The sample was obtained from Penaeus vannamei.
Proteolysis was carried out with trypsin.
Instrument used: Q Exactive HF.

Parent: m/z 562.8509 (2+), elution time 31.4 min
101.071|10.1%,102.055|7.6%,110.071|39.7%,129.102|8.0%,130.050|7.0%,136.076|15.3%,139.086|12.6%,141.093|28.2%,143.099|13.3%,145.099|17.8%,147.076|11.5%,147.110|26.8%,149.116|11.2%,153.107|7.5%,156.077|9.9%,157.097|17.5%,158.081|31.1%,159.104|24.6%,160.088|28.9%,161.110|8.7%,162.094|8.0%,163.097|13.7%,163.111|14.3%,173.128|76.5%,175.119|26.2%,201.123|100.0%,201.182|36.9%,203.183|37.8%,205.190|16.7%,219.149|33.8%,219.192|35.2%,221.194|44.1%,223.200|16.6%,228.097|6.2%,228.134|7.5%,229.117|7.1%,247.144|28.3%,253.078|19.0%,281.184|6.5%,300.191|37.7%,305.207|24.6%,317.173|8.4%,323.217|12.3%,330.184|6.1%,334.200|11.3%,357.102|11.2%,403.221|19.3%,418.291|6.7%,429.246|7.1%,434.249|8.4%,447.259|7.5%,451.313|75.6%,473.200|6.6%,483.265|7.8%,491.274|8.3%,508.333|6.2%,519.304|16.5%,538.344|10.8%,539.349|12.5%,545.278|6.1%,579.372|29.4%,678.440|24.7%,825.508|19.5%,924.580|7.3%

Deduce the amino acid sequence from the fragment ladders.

The precursor m/z of 562.8509 at charge 2+ translates to a neutral mass of 1123.687 Da.

y-ion ladder, read starting at the C-terminus, from H2O plus a proton (19.018):
y1 451.313: +432.295 = K(+304.21)
y2 579.372: +128.059 = Q
y3 678.440: +99.068 = V
y4 825.508: +147.068 = F
y5 924.580: +99.072 = V
Interval from the last y ion to the full peptide (MH+): 200.11 = a gap consistent with L/I + S, or T + V

b series, N-terminal residue first, counted from a proton (1.007):
b2 201.123: +200.116 = a gap consistent with L/I + S, or T + V
b3 300.191: +99.068 = V
b4 447.259: +147.068 = F
Remaining mass between the last b ion and MH+ - H2O: 659.42 = an unresolved gap

What the steps support is [200.116 Da]VFVQK(+304.21); they leave the rest open.

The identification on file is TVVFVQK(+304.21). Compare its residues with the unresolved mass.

TV weighs 200.116, for the gap of 200.116.
The peptide's calculated mass is 1123.691 Da.

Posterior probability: 0.98
Assignments: 101.071 = imm(Q), 173.128 = a2, 201.123 = b2, 300.191 = b3, 429.246 = b4-H2O, 447.259 = b4, 451.313 = y1, 579.372 = y2, 678.440 = y3, 825.508 = y4, 924.580 = y5